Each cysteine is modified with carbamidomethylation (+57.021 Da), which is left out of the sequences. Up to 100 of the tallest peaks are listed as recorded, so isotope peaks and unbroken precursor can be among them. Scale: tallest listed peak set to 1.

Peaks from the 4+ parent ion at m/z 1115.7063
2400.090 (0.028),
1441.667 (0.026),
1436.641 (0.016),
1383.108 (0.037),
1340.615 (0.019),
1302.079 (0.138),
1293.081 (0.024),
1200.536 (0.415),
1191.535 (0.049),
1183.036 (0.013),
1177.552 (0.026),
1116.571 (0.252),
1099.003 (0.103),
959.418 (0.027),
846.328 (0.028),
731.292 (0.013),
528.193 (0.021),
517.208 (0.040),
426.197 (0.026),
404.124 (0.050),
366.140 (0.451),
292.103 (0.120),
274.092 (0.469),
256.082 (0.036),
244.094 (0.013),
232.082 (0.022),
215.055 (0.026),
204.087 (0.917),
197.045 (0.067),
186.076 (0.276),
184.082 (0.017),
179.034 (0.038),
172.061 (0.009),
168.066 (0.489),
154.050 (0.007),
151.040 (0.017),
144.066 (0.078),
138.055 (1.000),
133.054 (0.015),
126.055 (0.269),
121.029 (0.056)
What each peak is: oxonium HexNAc fragment (138.055) | oxonium HexNAc fragment (144.066) | oxonium HexNAc-2H2O (168.066) | oxonium HexNAc-H2O (186.076) | oxonium HexNAc (204.087) | b2 (244.094) | oxonium NeuAc-H2O (274.092) | oxonium NeuAc (292.103) | oxonium HexHexNAc (366.140) | b3 (404.124) | b4 (517.208) | oxonium Hex2HexNAc (528.193) | b6 (731.292) | b7 (846.328) | b8 (959.418) | Y0²⁺ (1099.003) | Y1²⁺ (1200.536) | Y2²⁺ (1302.079) | Y3²⁺ (1383.108) | b12 (1436.641) | Y1 (2400.090)
Possible sequences:
1. DQCIVDDITYNVNDTFHK, glycosylated (about 2263 Da of glycan, composition uncertain) - very likely, 90%
Measured neutral mass: 4458.796 Da

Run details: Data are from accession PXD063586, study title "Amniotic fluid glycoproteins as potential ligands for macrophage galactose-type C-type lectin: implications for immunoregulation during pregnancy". The sample is from Homo sapiens. The study tests whether human amniotic fluid glycoproteins bind the macrophage galactose-type C-type lectin (MGL, CLEC10A), a possible immunoregulatory route during pregnancy. Amniotic fluid proteins were isolated by MGL pull-down and by the GalNAc-binding lectins WFL and VVL, and identified by LC-MS/MS. MGL-isolated proteins were also separated by gel into fractions. The sample: material: amniotic fluid. Proteolysis was carried out with trypsin. Note that the instrument was Orbitrap Exploris 480.